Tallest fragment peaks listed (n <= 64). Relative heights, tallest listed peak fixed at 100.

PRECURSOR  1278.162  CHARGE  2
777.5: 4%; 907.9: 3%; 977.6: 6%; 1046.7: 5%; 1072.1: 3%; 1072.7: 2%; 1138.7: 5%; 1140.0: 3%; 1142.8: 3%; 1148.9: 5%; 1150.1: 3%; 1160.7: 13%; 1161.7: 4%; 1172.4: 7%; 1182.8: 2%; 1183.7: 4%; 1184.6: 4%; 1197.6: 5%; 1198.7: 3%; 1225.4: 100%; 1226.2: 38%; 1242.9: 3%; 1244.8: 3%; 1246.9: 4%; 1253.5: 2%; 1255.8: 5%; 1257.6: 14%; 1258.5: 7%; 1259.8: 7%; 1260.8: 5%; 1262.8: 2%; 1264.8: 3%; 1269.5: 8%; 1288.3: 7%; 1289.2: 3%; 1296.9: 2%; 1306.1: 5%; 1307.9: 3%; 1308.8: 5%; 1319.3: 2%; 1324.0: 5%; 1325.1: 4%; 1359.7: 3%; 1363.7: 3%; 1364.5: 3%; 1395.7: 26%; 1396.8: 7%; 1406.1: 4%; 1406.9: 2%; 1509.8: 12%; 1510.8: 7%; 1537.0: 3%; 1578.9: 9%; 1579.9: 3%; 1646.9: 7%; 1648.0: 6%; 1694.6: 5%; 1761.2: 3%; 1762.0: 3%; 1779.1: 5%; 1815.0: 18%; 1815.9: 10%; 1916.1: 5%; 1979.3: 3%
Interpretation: VLSILNTPAHNPTGYSISLDEWK
ID confidence: 99%
PTMs: none | Molecular formula: C116H179N29O36 | Share of listed intensity explained: 38% | Bonds covered: 10 of 22 | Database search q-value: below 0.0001 | Neutral mass: 2554.309 Da | Order not shown by the fragments: V1-I4, L5-N6, P8-A9, G14-Y15, S16-I17, S18-K23
Ions assigned: 777.5 y6, 977.6 y8, 1046.7 b10, 1072.1 y19++, 1142.8 b11-H2O, 1160.7 b11, 1161.7 b11 isotope, 1197.6 y10, 1198.7 y10 isotope, 1257.6 b12, 1258.5 b12 isotope, 1395.7 y12, 1396.8 y12 isotope, 1509.8 y13, 1510.8 y13 isotope, 1578.9 b15, 1579.9 b15 isotope, 1646.9 y14, 1779.1 b17, 1815.0 y16, 1815.9 y16 isotope, 1916.1 y17

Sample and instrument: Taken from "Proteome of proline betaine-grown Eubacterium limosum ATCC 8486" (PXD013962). The sample was prepared from Eubacterium limosum. The proteins were cleaved with trypsin. Run on Orbitrap Fusion. MS2 resolution: low (0.5 m/z tolerance).